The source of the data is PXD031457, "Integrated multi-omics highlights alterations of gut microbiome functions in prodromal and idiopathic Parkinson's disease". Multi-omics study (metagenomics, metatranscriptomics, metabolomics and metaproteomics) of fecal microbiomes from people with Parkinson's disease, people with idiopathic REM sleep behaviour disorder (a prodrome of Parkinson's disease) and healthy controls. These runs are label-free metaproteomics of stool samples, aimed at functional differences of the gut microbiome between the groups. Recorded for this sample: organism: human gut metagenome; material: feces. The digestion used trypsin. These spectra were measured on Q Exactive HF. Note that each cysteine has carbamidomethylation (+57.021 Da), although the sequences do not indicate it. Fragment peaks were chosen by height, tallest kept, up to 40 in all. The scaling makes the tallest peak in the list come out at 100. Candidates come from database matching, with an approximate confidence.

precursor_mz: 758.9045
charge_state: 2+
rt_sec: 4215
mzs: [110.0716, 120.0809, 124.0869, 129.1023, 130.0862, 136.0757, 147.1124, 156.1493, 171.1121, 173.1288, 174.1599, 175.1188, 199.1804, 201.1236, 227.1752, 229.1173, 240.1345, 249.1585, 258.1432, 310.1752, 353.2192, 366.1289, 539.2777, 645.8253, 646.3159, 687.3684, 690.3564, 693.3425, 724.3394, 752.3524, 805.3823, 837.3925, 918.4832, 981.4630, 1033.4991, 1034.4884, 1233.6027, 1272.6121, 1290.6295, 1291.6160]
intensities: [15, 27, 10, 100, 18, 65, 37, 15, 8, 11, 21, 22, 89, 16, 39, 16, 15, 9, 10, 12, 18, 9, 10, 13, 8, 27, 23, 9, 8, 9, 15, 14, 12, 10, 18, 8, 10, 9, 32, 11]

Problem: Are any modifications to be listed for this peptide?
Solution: None.

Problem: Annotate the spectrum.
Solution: {"y1 +K": 147.11, "y2 +Y": 310.18, "y4 +TQ": 539.28, "y8": 1033.50, "y10 +SI": 1233.60, "y11 +G": 1290.63, "y11(2+)": 645.83, "b2 +LL": 227.18, "y1-H2O": 129.10, "y1-NH3": 130.09, "y11-H2O": 1272.61, "b4-H2O": 353.22, "a2": 199.18, "int LG": 171.11, "int SI-CO": 173.13, "int SI": 201.12, "int ID": 229.12, "int LGS-H2O": 240.13, "int LGS": 258.14, "imm(H)": 110.07, "imm(Y)": 136.08}

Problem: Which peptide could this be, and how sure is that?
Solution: LLGSIEIDHTQYK (prob. 99%)

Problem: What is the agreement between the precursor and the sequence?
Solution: The error is +0.8 ppm relative to the theoretical m/z of 758.9039.

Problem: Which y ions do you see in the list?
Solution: y1, y2, y4, y8, y10 and y11.